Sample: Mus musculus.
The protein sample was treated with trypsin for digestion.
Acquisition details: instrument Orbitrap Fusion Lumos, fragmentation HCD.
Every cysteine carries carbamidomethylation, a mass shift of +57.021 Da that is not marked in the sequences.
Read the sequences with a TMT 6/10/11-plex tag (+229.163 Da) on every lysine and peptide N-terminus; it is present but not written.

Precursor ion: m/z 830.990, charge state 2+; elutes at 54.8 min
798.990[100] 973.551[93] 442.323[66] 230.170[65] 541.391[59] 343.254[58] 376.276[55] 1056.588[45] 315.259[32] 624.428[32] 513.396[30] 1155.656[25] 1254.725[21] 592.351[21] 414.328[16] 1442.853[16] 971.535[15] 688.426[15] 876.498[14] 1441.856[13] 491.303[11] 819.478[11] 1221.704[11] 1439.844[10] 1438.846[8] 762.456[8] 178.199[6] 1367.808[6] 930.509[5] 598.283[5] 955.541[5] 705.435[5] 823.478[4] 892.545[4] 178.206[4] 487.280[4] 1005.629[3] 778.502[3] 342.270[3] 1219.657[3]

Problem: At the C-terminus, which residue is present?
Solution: K (lysine).

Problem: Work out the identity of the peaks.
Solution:
376.28 → y1 +K
491.30 → y2 +D
592.35 → y3 +T
705.44 → y4 +I
762.46 → y5 +G
819.48 → y6 +G
876.50 → y7 +G
973.55 → y8 +P
487.28 → y8++
1219.66 → y10 +VM(ox)
343.25 → b1 +I
442.32 → b2 +V
541.39 → b3 +V
688.43 → b4 +M(ox)
955.54 → y8-H2O
1056.59 → y9-CH4SO
1155.66 → y10-CH4SO
1254.73 → y11-CH4SO
624.43 → b4-CH4SO
778.50 → b6-CH4SO
892.55 → b8-CH4SO
1005.63 → b9-CH4SO
1221.70 → b11-CH4SO
315.26 → a1
414.33 → a2
513.40 → a3
798.99 → prec-CH4SO++
230.17 → intact tag

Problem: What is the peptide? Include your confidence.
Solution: {"IVVM(ox)PGGGITDK": "very high, 99%"}

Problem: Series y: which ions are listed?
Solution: y1, y2, y3, y4, y5, y6, y7, y8 and y10.